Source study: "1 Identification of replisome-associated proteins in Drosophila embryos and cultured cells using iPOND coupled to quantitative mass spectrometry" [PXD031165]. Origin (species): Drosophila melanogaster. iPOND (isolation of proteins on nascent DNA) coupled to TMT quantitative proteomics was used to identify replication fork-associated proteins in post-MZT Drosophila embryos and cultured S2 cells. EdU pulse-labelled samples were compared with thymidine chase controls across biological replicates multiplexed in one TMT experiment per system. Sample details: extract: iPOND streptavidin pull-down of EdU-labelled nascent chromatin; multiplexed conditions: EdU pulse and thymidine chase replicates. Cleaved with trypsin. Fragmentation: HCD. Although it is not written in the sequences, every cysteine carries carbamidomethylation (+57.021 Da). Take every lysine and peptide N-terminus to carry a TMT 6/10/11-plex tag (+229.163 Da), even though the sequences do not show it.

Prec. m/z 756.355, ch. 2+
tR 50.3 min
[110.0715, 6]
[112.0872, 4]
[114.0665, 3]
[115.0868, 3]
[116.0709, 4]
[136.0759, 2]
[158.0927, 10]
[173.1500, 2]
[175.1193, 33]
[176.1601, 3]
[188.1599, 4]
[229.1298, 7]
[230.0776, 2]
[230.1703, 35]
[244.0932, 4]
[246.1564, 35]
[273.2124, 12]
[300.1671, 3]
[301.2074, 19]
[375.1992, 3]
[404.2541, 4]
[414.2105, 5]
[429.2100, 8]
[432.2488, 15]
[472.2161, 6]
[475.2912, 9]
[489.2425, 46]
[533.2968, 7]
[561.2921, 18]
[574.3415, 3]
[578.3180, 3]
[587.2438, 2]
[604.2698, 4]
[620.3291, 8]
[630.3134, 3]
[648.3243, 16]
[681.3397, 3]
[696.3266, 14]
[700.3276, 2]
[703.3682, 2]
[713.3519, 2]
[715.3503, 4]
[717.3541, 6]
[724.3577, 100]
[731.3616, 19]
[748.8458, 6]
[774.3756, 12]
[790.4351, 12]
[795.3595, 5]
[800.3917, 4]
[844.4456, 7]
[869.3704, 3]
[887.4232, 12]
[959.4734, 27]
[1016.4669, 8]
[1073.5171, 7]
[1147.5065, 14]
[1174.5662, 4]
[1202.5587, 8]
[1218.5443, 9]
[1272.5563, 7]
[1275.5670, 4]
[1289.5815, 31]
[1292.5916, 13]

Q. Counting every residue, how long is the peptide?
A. Residue count: 11.

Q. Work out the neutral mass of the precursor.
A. The value is 1510.695 Da, the product of (m/z − 1.00728) and 2.

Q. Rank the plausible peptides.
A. AMESM(ox)IDNEAR
Match confidence: 0.99

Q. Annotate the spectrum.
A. 112.09: imm. R-NH3, 158.09: y1-NH3, 175.12: y1, 229.13: y2-NH3, 230.17: tag ion, 246.16: y2, 273.21: a1, 301.21: b1, 375.20: y3, 404.25: a2, 432.25: b2, 472.22: y4-NH3, 489.24: y4, 533.30: a3, 561.29: b3, 587.24: y5-NH3, 604.27: y5, 620.33: a4, 630.31: b4-H2O, 648.32: b4, 700.33: y6-NH3, 717.35: y6, 724.36: precursor-CH4SO++, 731.36: b5-CH4SO, 795.36: b5, 800.39: y7-CH4SO, 844.45: b6-CH4SO, 887.42: y8-CH4SO, 959.47: b7-CH4SO, 1016.47: y9-CH4SO, 1073.52: b8-CH4SO, 1147.51: y10-CH4SO, 1202.56: b9-CH4SO

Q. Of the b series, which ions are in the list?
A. b1, b2, b3, b4 and b5.

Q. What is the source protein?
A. EG:100G10.7 protein (Spg7, O76867), residues 733 to 743.